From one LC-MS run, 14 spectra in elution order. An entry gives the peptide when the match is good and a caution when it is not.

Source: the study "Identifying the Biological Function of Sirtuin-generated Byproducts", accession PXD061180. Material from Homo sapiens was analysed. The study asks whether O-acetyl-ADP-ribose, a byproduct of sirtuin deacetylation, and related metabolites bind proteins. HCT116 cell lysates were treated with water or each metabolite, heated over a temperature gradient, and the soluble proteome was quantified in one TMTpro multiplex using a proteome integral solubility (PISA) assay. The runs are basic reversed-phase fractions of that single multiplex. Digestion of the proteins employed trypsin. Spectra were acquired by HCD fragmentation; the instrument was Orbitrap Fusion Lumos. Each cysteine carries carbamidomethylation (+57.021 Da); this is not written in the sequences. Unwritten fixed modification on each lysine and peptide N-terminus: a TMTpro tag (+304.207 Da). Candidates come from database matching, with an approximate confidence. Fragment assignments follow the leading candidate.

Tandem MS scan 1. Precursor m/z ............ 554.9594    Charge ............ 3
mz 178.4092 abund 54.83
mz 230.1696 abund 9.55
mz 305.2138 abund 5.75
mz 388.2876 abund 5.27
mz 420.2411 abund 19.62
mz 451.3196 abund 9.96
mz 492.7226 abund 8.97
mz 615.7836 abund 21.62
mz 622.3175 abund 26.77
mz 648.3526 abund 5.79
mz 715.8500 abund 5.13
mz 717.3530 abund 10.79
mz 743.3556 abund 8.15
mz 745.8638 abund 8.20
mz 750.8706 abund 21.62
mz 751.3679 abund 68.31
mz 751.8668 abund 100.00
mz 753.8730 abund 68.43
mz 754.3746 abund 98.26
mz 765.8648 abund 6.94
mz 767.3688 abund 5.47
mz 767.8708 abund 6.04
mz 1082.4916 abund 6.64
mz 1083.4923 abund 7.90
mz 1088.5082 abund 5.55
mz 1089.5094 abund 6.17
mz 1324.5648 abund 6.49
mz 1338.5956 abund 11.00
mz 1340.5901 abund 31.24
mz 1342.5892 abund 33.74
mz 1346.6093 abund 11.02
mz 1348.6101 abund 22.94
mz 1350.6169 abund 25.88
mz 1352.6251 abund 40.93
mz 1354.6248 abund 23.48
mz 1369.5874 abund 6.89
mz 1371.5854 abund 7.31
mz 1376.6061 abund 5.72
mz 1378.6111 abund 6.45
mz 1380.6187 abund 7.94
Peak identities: none made
Matches: unassigned

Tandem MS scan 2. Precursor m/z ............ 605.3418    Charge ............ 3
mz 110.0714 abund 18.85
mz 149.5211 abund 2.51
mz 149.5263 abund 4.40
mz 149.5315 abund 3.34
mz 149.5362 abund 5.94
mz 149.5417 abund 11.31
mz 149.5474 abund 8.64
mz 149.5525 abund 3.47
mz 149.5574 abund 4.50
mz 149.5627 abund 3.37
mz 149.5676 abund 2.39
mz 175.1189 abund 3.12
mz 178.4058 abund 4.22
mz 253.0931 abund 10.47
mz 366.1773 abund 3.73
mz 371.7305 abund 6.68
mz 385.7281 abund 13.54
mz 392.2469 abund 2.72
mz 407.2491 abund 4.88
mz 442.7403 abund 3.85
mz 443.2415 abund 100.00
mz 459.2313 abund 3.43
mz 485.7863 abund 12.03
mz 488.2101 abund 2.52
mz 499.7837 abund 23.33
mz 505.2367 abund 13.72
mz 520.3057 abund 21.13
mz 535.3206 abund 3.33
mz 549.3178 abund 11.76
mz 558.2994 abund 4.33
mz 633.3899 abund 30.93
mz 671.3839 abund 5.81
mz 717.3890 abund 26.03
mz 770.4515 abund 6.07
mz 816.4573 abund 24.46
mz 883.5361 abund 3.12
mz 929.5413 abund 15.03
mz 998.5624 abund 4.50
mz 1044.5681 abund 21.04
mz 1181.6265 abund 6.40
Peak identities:
  175.1189 y1 +R
  505.2367 y5
  717.3890 y7 +LV
  816.4573 y8 +V
  929.5413 y9 +I
  1044.5681 y10 +D
  1181.6265 y11 +H
  392.2469 b1 +S
  520.3057 b2 +Q
  633.3899 b3 +I
  770.4515 b4 +H
  385.7281 b4++
  443.2415 b5++ +D
  998.5624 b6 +I
  499.7837 b6++
  549.3178 b7++ +V
  488.2101 y5-NH3
  253.0931 int(HD)
  366.1773 int(IHD)
  110.0714 Imm-H
Matches:
1. SQIHDIVLVGGS(+27.99)TR, probability 55%
2. SQIHDIVLVGGST(+27.99)R, probability 30%
Positional isomers that this scan does not fully resolve.
From protein: Heat shock cognate 71 kDa protein (HSPA8, P11142) | Protein positions: 329-342 | Protein's organism: Homo sapiens

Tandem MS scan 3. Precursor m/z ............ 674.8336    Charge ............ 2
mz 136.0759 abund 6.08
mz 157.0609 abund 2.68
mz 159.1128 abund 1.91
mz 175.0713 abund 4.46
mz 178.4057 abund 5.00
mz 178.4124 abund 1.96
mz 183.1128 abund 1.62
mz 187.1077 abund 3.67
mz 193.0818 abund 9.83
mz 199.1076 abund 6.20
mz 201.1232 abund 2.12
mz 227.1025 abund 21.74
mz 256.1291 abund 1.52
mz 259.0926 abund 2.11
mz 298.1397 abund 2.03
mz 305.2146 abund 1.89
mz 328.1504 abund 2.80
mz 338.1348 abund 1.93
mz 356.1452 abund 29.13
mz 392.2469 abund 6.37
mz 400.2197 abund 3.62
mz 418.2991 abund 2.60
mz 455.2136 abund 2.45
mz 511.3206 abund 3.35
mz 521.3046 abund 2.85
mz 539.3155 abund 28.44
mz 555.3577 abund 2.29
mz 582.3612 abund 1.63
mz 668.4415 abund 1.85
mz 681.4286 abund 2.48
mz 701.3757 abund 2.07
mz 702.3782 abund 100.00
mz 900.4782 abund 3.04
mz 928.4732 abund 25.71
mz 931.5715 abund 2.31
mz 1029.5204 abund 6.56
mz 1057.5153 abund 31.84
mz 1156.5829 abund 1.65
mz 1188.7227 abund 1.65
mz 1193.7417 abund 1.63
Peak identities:
  193.0818 y2 +SS
  392.2469 b1 +S
  539.3155 b2 +F
  702.3782 b3 +Y
  928.4732 b5 +PE
  1057.5153 b6 +E
  1156.5829 b7 +V
  175.0713 y2-H2O
  521.3046 b2-H2O
  511.3206 a2
  900.4782 a5
  1029.5204 a6
  159.1128 int(VS-CO)
  187.1077 int(VS)
  199.1076 int(PE-CO)
  227.1025 int(PE)
  259.0926 int(EE)
  338.1348 int(PEE-H2O)
  356.1452 int(PEE)
  455.2136 int(PEEV)
  136.0759 Imm-Y
  305.2146 whole tag
Matches:
1. SFYPEEVSS, probability 99%
Formula: C55[13C]7H90N10[15N]2O21 | Matched intensity: 88% | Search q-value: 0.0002 | From protein: Heat shock cognate 71 kDa protein (HSPA8, P11142) | Protein positions: 113-121 | Protein's organism: Homo sapiens | Termini: one end was not made by the enzyme

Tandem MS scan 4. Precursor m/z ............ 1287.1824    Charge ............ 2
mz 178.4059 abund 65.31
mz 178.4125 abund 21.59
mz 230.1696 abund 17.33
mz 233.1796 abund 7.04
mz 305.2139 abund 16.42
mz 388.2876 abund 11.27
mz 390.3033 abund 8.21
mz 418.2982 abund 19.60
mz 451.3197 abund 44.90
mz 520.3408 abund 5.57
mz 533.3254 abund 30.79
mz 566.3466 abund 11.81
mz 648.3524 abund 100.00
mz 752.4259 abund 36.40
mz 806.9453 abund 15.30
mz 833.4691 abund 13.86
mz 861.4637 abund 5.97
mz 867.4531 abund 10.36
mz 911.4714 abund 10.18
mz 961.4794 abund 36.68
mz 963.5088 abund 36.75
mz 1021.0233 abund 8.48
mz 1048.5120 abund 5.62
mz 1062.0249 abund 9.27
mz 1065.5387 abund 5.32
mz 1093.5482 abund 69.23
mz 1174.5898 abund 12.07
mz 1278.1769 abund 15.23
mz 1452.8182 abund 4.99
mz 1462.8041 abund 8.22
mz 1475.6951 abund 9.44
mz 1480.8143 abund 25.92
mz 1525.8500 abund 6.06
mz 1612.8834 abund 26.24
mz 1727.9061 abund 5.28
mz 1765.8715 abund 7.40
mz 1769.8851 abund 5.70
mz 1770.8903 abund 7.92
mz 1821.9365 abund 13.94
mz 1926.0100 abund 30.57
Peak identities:
  451.3197 y1 +K
  566.3466 y2 +D
  752.4259 y3 +W
  867.4531 y4 +D
  1093.5482 y6 +PE
  1525.8500 y7 +K
  1612.8834 y8 +S
  806.9453 y8++
  1727.9061 y9 +D
  1926.0100 y11 +PT
  963.5088 y11++
  1021.0233 y12++ +D
  418.2982 b1 +I
  533.3254 b2 +D
  648.3524 b3 +D
  961.4794 b6 +PTD
  1048.5120 b7 +S
  1480.8143 b8 +K
  1821.9365 b11 +PED
  911.4714 b11++
  1062.0249 b13++ +WD
  1462.8041 b8-H2O
  390.3033 a1
  1452.8182 a8
  1278.1769 precursor-H2O++
  520.3408 int(SK)
  833.4691 int(PTDSK)
  305.2139 whole tag
Matches:
1. IDDPTDSKPEDWDK, probability 99%
Formula: C95[13C]21H180N20[15N]6O38 | Matched intensity: 78% | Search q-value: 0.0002 | From protein: Calreticulin (CALR, P27797) | Protein positions: 225-238 | Protein's organism: Homo sapiens

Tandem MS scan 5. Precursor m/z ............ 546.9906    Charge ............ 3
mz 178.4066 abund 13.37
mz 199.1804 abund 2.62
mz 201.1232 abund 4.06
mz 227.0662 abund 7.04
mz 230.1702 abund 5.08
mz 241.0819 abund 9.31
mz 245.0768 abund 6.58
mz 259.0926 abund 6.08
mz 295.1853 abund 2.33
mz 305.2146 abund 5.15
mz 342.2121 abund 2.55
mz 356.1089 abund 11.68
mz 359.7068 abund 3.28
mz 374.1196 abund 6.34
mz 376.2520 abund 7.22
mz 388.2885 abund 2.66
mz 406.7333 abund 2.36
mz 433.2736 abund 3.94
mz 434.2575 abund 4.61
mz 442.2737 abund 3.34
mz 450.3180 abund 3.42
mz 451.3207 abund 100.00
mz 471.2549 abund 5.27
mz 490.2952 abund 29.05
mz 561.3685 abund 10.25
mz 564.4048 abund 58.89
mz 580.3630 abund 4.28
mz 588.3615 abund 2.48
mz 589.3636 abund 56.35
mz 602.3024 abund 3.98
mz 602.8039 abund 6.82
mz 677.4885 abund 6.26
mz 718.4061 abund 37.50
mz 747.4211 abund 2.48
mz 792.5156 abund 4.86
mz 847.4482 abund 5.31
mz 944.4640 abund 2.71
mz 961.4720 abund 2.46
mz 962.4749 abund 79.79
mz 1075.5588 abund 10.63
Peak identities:
  451.3207 y1 +K
  564.4048 y2 +I
  677.4885 y3 +L
  792.5156 y4 +D
  376.2520 b1 +A
  433.2736 b2 +G
  490.2952 b3 +G
  589.3636 b4 +V
  718.4061 b5 +E
  847.4482 b6 +E
  962.4749 b7 +D
  1075.5588 b8 +L
  944.4640 b7-H2O
  561.3685 a4
  227.0662 int(ED-H2O)
  241.0819 int(EE-H2O)
  245.0768 int(ED)
  259.0926 int(EE)
  356.1089 int(EED-H2O)
  374.1196 int(EED)
  305.2146 whole tag
Matches:
1. AGGVEEDLIK, probability 99%
Formula: C60[13C]14H125N13[15N]4O23 | Matched intensity: 86% | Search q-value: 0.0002 | From protein: Deoxyhypusine synthase (DHPS, P49366) | Protein positions: 132-141 | Protein's organism: Homo sapiens | Termini: one end was not made by the enzyme

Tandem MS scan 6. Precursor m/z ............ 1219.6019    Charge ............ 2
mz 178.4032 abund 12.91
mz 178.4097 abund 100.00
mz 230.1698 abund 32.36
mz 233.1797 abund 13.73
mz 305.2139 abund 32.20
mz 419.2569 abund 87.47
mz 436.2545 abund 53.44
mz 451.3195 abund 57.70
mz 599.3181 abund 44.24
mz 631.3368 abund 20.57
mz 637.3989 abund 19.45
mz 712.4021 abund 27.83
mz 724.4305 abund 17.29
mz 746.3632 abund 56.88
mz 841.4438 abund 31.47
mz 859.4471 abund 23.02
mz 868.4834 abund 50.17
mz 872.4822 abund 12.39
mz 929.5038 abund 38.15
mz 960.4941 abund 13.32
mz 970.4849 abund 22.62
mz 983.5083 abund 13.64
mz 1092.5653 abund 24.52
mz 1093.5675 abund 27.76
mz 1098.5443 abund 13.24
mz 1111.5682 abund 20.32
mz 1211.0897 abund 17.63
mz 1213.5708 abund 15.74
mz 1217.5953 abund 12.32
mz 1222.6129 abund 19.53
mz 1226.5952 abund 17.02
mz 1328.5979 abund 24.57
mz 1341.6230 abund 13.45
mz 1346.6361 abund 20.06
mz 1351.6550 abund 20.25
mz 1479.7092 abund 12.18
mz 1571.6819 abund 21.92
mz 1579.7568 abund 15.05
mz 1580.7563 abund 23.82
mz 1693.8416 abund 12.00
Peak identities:
  451.3195 y1 +K
  872.4822 y4 +E(-18.01)FY
  929.5038 y5 +G
  1092.5653 y6 +Y
  1579.7568 y10
  419.2569 b1 +N
  631.3368 b3 +PD
  746.3632 b4 +D
  859.4471 b5 +I
  960.4941 b6 +T
  1217.5953 b8 +QE
  1346.6361 b9 +E
  841.4438 b5-H2O
  1211.0897 precursor-NH3++
  305.2139 whole tag
  1093.5675 y6 M+1
  1580.7563 y10 M+1
Matches:
1. NPDDITQEEYGE(-18.01)FYK, probability 85%
Formula: C98[13C]14H162N20[15N]4O36 | Matched intensity: 46% | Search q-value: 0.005 | From protein: Heat shock protein HSP 90-beta (HSP90AB1, P08238) | Protein positions: 292-306 | Protein's organism: Homo sapiens

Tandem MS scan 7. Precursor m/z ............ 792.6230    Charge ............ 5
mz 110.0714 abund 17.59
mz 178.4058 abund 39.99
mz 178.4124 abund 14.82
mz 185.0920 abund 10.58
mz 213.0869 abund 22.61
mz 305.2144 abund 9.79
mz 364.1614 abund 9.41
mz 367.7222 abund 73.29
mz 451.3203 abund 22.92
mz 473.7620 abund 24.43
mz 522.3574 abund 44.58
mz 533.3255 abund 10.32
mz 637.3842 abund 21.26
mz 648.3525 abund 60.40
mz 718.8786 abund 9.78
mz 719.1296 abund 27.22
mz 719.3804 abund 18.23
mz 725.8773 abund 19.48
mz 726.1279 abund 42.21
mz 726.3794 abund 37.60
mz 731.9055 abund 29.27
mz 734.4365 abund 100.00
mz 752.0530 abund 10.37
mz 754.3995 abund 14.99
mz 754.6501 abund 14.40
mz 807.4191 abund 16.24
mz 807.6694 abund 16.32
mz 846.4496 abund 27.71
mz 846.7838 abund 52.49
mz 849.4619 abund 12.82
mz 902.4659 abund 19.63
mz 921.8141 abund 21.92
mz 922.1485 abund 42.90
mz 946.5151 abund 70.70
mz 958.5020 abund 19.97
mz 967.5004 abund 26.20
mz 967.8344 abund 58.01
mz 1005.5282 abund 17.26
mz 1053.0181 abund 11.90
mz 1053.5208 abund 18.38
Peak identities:
  451.3203 y1 +K
  522.3574 y2 +A
  637.3842 y3 +D
  734.4365 y4 +P
  367.7222 y4++
  849.4619 y5 +D
  946.5151 y6 +P
  473.7620 y6++
  533.3255 b2 +ID
  648.3525 b3 +D
  846.4496 b5 +PT
  731.9055 b8++ +D(-18.01)SK
  902.4659 b11++ +PED
  1053.0181 b13++ +WD
  921.8141 b16+++ +KPE
  967.5004 b17+++ +H
  185.0920 int(DP-CO)
  213.0869 int(DP)
  364.1614 int(PEH)
  110.0714 Imm-H
  305.2144 whole tag
  922.1485 b16+++ M+1
  967.8344 b17+++ M+1
  1053.5208 b13++ M+1
Matches:
1. IDDPTD(-18.01)SKPEDWDKPEHIPDPDAK, probability 50%
2. IDDPTDS(-18.01)KPEDWDKPEHIPDPDAK, probability 30%
3. IDDPT(-18.01)DSKPEDWDKPEHIPDPDAK, probability 5%
Positional isomers that this scan does not fully resolve.
From protein: Calreticulin (CALR, P27797) | Protein positions: 225-248 | Protein's organism: Homo sapiens

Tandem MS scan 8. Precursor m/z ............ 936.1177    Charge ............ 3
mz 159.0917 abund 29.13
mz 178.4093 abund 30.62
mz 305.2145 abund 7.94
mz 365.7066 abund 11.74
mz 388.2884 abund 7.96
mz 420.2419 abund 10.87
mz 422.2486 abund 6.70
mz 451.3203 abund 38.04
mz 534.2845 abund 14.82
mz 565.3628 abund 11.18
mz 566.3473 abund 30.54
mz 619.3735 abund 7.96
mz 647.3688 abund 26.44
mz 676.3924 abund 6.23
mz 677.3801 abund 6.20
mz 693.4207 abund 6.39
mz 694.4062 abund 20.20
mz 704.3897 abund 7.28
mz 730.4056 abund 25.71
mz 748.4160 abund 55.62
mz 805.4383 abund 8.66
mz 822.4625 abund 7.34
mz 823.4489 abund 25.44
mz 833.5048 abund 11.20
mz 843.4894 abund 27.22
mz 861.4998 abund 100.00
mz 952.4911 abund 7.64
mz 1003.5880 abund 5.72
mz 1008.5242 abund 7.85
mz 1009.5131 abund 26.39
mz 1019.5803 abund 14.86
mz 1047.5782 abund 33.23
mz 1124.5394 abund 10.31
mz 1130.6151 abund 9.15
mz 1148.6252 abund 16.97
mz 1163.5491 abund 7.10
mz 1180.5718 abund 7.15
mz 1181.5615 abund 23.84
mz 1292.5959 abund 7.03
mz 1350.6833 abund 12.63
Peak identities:
  451.3203 y1 +K
  566.3473 y2 +N(+0.98)
  694.4062 y3 +Q
  823.4489 y4 +E
  952.4911 y5 +E
  1009.5131 y6 +G
  1124.5394 y7 +D
  1181.5615 y8 +G
  420.2419 b1 +D
  534.2845 b2 +N
  647.3688 b3 +L
  748.4160 b4 +T
  861.4998 b5 +L
  1047.5782 b6 +W
  1148.6252 b7 +T
  1350.6833 b9 +SD
  676.3924 y3-H2O
  677.3801 y3-NH3
  805.4383 y4-H2O
  1163.5491 y8-H2O
  1292.5959 y9-NH3
  730.4056 b4-H2O
  843.4894 b5-H2O
  1130.6151 b7-H2O
  619.3735 a3
  833.5048 a5
  1019.5803 a6
  159.0917 Imm-W
  305.2145 whole tag
Matches:
1. DNLTLWTSDM(+15.99)QGDGEEQN(+0.98)K, probability 95%
Formula: C105[13C]14H186N26[15N]4O45S | Matched intensity: 85% | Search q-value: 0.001 | From protein: 14-3-3 protein epsilon (YWHAE, P62258) | Protein positions: 226-244 | Protein's organism: Homo sapiens

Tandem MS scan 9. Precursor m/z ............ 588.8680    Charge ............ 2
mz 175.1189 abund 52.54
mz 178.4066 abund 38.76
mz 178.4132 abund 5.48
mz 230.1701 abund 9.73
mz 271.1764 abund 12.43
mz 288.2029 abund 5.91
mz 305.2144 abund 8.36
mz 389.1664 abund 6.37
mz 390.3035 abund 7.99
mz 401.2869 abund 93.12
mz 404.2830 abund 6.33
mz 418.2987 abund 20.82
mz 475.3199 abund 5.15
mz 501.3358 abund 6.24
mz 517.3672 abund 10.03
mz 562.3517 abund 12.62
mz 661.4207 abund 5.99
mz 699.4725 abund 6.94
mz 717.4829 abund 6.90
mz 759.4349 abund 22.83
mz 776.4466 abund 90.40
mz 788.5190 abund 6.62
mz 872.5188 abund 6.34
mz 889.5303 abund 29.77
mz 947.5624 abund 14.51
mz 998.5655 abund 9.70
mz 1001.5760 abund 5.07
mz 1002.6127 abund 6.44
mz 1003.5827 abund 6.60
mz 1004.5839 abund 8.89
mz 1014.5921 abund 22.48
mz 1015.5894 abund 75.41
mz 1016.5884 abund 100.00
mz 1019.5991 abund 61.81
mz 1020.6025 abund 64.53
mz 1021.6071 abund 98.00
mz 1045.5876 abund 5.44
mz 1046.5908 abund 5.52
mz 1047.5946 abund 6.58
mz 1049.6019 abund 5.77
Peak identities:
  175.1189 y1 +R
  288.2029 y2 +L
  401.2869 y3 +I
  759.4349 y7
  418.2987 b1 +I
  475.3199 b2 +G
  562.3517 b3 +S
  661.4207 b4 +V
  776.4466 b5 +D
  889.5303 b6 +I
  1002.6127 b7 +L
  271.1764 y2-NH3
  390.3035 a1
  305.2144 whole tag
Matches:
1. IGSVDILR, probability 99%
Formula: C46[13C]7H94N12[15N]2O15 | Matched intensity: 38% | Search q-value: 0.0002 | From protein: Protein-glutamine gamma-glutamyltransferase 2 (TGM2, P21980) | Protein positions: 255-262 | Protein's organism: Homo sapiens | Termini: one end was not made by the enzyme

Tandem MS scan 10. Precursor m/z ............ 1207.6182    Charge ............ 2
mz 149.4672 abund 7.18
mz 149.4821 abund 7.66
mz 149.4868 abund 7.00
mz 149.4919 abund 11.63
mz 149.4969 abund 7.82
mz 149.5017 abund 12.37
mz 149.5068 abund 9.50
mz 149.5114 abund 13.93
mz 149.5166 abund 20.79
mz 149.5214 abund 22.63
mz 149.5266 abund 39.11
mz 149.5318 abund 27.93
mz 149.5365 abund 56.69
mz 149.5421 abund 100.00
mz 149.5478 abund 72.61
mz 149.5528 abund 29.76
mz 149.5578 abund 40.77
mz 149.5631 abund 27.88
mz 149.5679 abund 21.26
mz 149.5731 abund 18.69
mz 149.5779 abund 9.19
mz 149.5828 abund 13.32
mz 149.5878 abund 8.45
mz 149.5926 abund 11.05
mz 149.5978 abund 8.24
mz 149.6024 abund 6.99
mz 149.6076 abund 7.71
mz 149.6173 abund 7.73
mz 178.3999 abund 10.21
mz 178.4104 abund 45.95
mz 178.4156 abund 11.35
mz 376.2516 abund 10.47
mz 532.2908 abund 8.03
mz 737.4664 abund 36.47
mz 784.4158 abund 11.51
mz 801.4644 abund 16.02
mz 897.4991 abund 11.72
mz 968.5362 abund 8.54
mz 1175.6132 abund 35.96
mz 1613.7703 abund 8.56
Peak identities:
  532.2908 y4
  801.4644 y7 +GLV
  376.2516 b1 +A
  784.4158 b5
  897.4991 b6 +I
  968.5362 b7 +A
  1613.7703 b14
  737.4664 y7-CH4SO
  1175.6132 precursor-CH4SO++
Matches:
1. ATGSYIAGTNGNSN(+0.98)GLVPM(+15.99)LR, probability 80%

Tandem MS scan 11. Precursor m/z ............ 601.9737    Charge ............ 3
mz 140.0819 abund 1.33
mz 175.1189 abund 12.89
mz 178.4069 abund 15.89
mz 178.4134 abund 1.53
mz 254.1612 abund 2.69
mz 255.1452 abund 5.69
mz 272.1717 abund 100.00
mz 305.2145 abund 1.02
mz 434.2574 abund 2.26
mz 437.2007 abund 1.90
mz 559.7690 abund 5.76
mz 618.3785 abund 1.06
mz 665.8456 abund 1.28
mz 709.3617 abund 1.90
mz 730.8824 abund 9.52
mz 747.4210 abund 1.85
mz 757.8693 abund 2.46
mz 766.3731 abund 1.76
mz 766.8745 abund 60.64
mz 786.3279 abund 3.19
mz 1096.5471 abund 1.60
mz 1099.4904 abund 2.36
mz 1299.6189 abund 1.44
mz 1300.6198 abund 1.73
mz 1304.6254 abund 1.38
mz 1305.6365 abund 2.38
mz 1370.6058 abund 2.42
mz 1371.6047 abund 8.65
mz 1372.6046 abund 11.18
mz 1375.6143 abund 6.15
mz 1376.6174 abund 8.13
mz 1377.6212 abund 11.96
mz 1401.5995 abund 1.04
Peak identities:
  175.1189 y1 +R
  272.1717 y2 +P
  434.2574 b1 +E
  618.3785 b3 +IA
  747.4210 b4 +E
  254.1612 y2-H2O
  255.1452 y2-NH3
  437.2007 int(D(+21.98)VLS)
  305.2145 whole tag
Matches:
1. EIAEAYDVLSDPR and a sodium ion in place of a proton (+21.982 Da), position not fixed by the fragments, probability 40%

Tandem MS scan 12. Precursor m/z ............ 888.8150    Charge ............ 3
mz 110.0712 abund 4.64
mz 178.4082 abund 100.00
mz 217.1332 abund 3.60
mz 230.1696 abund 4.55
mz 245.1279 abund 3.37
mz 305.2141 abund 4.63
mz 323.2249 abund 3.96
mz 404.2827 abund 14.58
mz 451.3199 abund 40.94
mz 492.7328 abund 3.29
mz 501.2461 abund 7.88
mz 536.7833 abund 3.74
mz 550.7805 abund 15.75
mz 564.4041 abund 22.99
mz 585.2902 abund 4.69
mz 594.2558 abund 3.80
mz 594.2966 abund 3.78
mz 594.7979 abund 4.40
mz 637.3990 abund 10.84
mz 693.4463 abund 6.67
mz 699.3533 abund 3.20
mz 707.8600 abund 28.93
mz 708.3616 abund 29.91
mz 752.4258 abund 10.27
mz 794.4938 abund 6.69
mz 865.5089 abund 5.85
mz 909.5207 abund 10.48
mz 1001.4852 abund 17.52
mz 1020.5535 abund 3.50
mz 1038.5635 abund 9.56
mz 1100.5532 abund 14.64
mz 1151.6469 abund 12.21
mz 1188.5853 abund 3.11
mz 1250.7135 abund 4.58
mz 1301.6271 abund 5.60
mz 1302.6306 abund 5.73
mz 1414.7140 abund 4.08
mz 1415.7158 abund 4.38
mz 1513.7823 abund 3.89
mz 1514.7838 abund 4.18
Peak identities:
  451.3199 y1 +K
  564.4041 y2 +L
  693.4463 y3 +E
  794.4938 y4 +T
  909.5207 y5 +D
  1038.5635 y6 +E
  1151.6469 y7 +I
  1250.7135 y8 +V
  404.2827 b1 +V
  1001.4852 b6
  1100.5532 b7 +V
  1301.6271 b9 +SN
  1414.7140 b10 +L
  1513.7823 b11 +V
  1020.5535 y6-H2O
  305.2141 whole tag
  1302.6306 b9 M+1
  1415.7158 b10 M+1
  1514.7838 b11 M+1
Matches:
1. VENQEN(-17.03)VSNLVIEDTELK, probability 35%
2. VEN(-17.03)QENVSNLVIEDTELK, probability 30%
3. VENQ(-17.03)ENVSNLVIEDTELK, probability 10%
Positional isomers that this scan does not fully resolve.

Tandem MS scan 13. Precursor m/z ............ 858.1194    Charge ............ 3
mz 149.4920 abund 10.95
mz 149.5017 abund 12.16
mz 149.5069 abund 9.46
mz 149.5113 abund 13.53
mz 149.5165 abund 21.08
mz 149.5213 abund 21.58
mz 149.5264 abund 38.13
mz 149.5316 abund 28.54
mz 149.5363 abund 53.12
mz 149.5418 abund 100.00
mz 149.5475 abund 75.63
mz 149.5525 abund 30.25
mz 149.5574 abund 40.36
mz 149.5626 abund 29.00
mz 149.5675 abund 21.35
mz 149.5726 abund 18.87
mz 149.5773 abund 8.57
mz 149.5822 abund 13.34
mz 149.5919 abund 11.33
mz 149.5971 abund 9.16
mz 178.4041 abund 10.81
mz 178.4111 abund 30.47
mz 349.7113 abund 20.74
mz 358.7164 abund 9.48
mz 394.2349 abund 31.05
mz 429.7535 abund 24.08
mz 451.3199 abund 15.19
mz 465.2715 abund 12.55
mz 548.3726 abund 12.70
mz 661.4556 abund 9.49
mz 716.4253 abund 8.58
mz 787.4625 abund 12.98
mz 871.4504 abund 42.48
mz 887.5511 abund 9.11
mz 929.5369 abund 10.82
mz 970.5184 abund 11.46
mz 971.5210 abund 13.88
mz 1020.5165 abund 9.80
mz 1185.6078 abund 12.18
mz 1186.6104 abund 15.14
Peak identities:
  871.4504 y7
  970.5184 y8 +V
  1185.6078 y10 +SQ
  716.4253 b5
  787.4625 b6 +A
  929.5369 b8 +AA
  971.5210 y8 M+1
  1186.6104 y10 M+1
Matches:
1. PAATAAAASEELSQVPDEELLR, probability 90%
Formula: C104[13C]7H183N27[15N]2O40 | Matched intensity: 14% | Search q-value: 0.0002 | From protein: Coiled-coil domain-containing protein 85C (CCDC85C, A6NKD9) | Protein positions: 4-25 | Protein's organism: Homo sapiens

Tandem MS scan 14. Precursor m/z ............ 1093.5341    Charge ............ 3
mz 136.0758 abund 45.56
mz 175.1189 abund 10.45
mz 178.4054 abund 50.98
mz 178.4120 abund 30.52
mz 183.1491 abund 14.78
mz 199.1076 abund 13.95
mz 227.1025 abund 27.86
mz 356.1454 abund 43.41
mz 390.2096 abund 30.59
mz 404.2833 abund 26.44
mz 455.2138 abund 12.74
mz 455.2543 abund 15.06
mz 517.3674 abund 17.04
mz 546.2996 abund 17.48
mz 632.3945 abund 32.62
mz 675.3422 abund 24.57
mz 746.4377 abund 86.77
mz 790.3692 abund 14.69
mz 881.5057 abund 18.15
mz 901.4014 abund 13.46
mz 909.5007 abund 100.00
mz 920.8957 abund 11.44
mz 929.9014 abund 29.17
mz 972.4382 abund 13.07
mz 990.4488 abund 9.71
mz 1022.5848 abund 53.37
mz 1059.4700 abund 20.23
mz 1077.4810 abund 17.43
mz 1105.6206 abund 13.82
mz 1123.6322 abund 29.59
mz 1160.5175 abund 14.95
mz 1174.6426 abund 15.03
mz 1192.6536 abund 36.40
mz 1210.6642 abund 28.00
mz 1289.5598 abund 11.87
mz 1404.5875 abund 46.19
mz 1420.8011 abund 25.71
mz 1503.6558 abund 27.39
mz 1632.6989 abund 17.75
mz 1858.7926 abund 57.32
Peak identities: none made
Matches: no peptide assigned